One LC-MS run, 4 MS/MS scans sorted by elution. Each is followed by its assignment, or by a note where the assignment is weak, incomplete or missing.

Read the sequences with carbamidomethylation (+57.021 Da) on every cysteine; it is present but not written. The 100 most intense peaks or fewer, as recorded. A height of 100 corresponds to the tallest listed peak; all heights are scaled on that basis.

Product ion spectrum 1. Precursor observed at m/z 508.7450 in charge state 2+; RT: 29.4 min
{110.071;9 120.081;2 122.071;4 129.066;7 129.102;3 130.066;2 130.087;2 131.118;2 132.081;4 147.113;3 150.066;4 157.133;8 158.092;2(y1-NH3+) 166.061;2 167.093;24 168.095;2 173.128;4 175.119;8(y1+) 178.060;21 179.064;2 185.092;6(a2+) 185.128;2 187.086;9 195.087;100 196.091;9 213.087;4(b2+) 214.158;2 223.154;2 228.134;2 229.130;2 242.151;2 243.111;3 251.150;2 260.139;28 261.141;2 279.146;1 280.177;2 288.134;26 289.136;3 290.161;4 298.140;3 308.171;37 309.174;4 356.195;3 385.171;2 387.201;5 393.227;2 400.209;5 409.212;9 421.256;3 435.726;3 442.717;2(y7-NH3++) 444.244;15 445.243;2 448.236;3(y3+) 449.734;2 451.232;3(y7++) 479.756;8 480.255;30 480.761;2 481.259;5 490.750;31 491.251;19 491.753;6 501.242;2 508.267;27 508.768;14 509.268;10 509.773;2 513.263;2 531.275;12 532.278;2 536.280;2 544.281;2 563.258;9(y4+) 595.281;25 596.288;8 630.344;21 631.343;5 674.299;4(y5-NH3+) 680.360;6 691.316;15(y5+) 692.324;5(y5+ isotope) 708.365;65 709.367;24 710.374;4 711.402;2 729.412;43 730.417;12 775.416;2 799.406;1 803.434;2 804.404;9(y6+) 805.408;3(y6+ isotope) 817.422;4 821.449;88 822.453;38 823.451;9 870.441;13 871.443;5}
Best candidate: DPLQDICR
Estimated probability: 0.90
Not ruled out: n/a
PTMs: only the fixed ones
Chemical formula: C41H69N13O15S
Theoretical neutral mass: 1015.4757 Da
Observed mass: 1015.475 Da
Probably mixed in: GHLLDSFAR [z=2] - 195.09 b2+ | 308.17 b3+ | 393.23 y3+ | 421.26 b4+ | 480.26 y4+ | 536.28 b5+ | 595.28 y5+ | 708.37 y6+ | 821.45 y7+

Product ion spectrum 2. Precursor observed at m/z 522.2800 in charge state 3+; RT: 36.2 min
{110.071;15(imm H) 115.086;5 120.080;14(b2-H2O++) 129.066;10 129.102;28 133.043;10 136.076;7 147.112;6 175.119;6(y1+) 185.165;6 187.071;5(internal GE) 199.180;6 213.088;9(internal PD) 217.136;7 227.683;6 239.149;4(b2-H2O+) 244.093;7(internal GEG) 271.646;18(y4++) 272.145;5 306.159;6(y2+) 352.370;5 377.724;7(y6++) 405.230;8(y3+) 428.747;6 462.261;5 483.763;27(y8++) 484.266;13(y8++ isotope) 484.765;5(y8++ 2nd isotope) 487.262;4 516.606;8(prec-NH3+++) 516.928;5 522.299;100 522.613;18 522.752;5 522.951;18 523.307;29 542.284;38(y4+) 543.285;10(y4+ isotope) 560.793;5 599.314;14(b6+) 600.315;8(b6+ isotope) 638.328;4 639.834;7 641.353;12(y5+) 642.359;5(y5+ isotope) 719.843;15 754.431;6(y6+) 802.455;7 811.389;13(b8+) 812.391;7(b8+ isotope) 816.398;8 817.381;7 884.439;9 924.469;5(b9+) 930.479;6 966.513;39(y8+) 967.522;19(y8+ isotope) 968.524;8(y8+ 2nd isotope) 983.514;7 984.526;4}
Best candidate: KQGEGVPDLVHVMR
Estimated probability: 0.99
Not ruled out: n/a
PTMs: none
Chemical formula: C67H113N21O20S
Theoretical neutral mass: 1563.8191 Da
Observed mass: 1563.818 Da

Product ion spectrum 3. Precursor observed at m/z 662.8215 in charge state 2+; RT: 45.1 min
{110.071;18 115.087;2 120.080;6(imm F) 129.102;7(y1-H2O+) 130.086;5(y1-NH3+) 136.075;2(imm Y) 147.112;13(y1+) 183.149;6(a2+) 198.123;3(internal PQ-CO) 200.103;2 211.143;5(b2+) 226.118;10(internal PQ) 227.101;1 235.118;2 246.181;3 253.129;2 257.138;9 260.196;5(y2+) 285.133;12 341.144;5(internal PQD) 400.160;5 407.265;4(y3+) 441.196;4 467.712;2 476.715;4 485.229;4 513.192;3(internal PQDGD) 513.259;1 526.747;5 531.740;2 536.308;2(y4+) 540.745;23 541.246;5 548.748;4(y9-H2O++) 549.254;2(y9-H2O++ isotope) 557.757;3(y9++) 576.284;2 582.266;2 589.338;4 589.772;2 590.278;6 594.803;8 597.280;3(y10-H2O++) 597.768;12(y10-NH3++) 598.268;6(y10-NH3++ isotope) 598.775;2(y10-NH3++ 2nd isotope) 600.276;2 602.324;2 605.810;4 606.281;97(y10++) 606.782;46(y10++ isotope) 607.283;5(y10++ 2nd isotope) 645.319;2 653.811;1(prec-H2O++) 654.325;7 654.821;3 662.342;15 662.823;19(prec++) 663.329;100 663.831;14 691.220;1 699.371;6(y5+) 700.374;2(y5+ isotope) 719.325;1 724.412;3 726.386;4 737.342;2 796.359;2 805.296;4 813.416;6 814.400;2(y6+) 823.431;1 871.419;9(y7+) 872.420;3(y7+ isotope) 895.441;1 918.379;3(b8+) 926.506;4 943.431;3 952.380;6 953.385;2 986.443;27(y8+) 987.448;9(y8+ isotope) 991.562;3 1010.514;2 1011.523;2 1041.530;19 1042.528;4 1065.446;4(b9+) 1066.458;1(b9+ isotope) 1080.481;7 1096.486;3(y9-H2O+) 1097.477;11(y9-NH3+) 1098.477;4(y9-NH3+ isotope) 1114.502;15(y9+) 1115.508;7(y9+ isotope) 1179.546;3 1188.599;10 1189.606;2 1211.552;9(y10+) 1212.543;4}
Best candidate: IPQDGDYEFLK
Estimated probability: 0.99
Not ruled out: n/a
PTMs: none
Chemical formula: C61H89N13O20
Theoretical neutral mass: 1323.6347 Da
Observed mass: 1323.628 Da

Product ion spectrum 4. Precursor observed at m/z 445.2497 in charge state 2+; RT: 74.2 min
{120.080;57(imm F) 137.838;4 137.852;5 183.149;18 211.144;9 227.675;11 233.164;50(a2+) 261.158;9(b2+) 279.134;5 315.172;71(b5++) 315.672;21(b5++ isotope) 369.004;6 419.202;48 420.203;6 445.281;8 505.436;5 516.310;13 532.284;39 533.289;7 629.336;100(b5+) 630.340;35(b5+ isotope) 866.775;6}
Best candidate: FLDPRNK
Estimated probability: 0.30
Not ruled out: n/a
Observed mass: 888.485 Da

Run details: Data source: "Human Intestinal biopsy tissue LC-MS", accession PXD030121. Organism of origin: Homo sapiens. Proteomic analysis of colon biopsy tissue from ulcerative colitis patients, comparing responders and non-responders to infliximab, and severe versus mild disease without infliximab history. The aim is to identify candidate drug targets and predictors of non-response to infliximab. Experimental condition: material: colon biopsy tissue; clinical group: severe ulcerative colitis; treatment: none (no infliximab history). The digestion used trypsin. Measured on Orbitrap Exploris 480 (HCD).